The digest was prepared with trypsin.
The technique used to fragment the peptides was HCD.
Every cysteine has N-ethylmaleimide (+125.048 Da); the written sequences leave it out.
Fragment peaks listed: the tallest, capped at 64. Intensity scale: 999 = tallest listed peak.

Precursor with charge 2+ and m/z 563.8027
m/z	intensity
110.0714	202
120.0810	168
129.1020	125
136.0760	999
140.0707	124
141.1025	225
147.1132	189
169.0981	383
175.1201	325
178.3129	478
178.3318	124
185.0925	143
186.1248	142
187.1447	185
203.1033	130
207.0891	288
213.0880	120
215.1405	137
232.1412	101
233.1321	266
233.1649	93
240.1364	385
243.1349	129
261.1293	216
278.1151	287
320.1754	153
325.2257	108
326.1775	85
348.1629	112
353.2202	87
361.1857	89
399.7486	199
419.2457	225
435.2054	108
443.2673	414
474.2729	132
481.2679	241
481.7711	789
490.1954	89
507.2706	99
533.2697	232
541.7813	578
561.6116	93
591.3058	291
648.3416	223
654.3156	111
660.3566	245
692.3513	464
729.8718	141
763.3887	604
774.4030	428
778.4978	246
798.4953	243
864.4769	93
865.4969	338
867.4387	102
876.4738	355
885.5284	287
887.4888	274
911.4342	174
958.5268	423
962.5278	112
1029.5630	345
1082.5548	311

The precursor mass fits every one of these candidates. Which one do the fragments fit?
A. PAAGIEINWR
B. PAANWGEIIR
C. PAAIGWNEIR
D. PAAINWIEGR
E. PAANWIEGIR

(D)
b and y ions that find a matching peak: 6 for A, 6 for B, 8 for C, 12 for D and 7 for E.

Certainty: very strong, 99%
Matched peaks:
ion	m/z
a2	141.1025
b2	169.0981
y1	175.1201
y2	232.1412
b3	240.1364
a4	325.2257
b4	353.2202
y3	361.1857
y4	474.2729
y5	660.3566
y6	774.4030
y7	887.4888
y8	958.5268
y9	1029.5630